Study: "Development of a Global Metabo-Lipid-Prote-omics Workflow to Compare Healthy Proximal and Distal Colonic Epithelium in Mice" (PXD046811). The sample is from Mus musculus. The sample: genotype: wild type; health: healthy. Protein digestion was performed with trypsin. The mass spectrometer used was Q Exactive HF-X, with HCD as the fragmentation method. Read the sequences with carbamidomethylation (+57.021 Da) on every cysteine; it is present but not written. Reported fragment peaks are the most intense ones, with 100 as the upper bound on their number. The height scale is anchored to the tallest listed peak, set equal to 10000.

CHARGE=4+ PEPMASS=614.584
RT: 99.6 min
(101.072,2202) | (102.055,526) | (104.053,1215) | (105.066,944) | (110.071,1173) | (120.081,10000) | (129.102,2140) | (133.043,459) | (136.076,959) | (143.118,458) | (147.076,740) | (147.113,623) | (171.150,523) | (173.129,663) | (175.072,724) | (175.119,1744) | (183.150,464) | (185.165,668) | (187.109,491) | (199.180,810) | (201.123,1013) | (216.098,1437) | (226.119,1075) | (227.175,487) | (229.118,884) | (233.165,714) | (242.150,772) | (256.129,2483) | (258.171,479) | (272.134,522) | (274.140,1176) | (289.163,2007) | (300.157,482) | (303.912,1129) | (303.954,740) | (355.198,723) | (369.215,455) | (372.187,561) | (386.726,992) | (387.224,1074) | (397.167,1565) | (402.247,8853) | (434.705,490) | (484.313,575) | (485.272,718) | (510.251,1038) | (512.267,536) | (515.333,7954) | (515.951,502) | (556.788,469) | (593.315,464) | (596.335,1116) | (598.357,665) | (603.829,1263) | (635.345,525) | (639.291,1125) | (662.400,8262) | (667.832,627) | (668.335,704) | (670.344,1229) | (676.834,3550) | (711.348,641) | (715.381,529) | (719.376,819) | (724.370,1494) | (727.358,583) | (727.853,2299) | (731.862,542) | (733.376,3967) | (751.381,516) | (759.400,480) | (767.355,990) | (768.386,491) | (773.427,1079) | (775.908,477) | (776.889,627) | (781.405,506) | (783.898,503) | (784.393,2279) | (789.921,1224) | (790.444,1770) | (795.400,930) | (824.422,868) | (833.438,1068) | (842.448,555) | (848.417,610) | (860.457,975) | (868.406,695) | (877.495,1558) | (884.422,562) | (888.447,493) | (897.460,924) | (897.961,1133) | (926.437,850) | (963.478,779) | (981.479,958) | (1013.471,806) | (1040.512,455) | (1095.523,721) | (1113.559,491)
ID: MQHLEQTLNKELISQFLLNR
Chance of being right: 0.99
Alternatives: -
Modified residues: none | Calculated mass: 2454.3053 Da | Bonds covered: 16 of 19 | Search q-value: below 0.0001 | Observed mass: 2454.307 Da | Order not shown by the fragments: M1-H3, K10-E11
Fragment annotation: 120.081 [immonium F], 402.247 [y3], 662.400 [y5], 515.333 [y4], 733.376 [b12²⁺], 676.834 [b11²⁺], 101.072 [immonium Q], 289.163 [y2], 790.444 [y6], 175.119 [y1], 397.167 [b3], 877.495 [y7], 724.370 [b12-H2O²⁺], 216.098 [internal SQ], 789.921 [b13²⁺], 104.053 [immonium M], 110.071 [immonium H], 897.961 [b15²⁺ M+1], 639.291 [b5], 773.427 [y6-NH3], 387.224 [y6-NH3²⁺], 833.438 [b14²⁺], 510.251 [b4], 201.123 [internal IS], 767.355 [b6], 860.457 [y7-NH3], 981.479 [b8], 897.460 [b15²⁺], 824.422 [b14-H2O²⁺], 199.180 [internal LI-CO], 963.478 [b8-H2O], 1095.523 [b9], 485.272 [internal LNKE], 668.335 [b11-NH3²⁺], 868.406 [b7], 173.129 [internal IS-CO], 667.832 [b11-H2O²⁺], 484.313 [internal KELI], 372.187 [internal NKE], 102.055 [immonium E], 272.134 [y2-NH3], 781.405 [b13-NH3²⁺], 888.447 [b15-H2O²⁺], 434.705 [b7²⁺], 227.175 [internal LI], 258.171 [y4²⁺]